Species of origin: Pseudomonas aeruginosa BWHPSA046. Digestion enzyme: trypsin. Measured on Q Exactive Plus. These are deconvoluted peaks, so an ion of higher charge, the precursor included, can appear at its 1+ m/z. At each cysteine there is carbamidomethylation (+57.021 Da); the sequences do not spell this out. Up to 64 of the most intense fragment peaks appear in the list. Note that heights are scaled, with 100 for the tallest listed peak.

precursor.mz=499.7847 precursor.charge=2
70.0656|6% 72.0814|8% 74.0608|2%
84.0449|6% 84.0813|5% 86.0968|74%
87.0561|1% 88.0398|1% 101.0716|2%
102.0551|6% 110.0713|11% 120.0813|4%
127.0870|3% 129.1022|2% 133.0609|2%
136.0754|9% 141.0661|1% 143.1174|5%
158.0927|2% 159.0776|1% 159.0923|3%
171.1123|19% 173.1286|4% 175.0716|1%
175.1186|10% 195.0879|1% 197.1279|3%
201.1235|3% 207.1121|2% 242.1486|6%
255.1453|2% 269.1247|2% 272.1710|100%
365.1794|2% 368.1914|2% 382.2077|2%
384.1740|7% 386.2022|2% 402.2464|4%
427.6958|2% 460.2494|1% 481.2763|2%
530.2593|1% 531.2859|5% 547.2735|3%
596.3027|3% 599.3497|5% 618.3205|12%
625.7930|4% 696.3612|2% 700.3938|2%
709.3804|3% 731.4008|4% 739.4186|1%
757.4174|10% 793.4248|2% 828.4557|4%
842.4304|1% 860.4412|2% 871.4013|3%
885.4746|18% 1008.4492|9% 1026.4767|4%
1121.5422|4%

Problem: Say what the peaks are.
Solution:
m/z 175.12: y(1) +R
m/z 272.17: y(2) +P
m/z 599.35: y(5) +VLD
m/z 700.39: y(6) +T
m/z 757.42: y(7) +G
m/z 828.46: y(8) +A
m/z 885.47: y(9) +G
m/z 171.11: b(2) +IG
m/z 242.15: b(3) +A
m/z 158.09: y(1)-NH3
m/z 255.15: y(2)-NH3
m/z 382.21: b(5)-H2O
m/z 481.28: b(6)-H2O
m/z 709.38: b(8)-H2O
m/z 143.12: a(2)
m/z 141.07: internal-GT-H2O
m/z 159.08: internal-GT
m/z 173.13: internal-TV-CO
m/z 201.12: internal-TV
m/z 70.07: imm(P)
m/z 72.08: imm(V)
m/z 74.06: imm(T)
m/z 86.10: imm(L/I)
m/z 88.04: imm(D)

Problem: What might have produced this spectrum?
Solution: IGAGTVLDPR
Certainty: 99%

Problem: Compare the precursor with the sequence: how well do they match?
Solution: Computed m/z 499.7851, giving -0.8 ppm error.

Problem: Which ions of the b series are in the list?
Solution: b2 and b3.

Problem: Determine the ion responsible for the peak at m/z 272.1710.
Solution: m/z 272.1710 corresponds to y(2), i.e. the last 2 residues (PR), charge 1+.

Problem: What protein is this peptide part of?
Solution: 2-dehydro-3-deoxy-phosphogluconate aldolase (eda, O68283), residues 72 to 81.